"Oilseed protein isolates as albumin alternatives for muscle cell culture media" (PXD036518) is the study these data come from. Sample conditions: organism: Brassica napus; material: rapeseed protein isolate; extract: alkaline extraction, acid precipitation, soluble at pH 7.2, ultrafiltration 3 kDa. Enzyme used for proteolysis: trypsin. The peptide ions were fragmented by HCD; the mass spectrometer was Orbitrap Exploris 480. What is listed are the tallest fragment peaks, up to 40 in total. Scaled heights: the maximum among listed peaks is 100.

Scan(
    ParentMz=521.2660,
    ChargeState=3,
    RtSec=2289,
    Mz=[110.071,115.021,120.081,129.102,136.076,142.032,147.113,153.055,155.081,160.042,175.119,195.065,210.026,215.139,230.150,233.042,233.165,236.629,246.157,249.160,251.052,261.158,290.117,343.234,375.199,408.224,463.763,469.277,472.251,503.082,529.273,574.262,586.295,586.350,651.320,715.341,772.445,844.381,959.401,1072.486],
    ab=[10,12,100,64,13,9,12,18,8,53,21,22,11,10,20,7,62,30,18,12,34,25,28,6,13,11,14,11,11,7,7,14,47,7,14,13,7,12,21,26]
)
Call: FITKLDEEGGPEAR
Match confidence: uncertain, 50%
Other candidates: FLTKLDEEGGPEAR (uncertain, 50%)
The sequence fits with Ile and with Leu.
Measured neutral mass: 1560.776 Da
Annotated peaks, assuming the first:
175.119 → y1
246.157 → y2
375.199 → y3
472.251 → y4
236.629 → y4(2+)
529.273 → y5
586.295 → y6
715.341 → y7
844.381 → y8
959.401 → y9
1072.486 → y10
651.320 → y12(2+)
261.158 → b2
233.165 → a2
155.081 → internal GP
215.139 → internal IT
230.150 → internal TK
343.234 → internal ITK
120.081 → imm F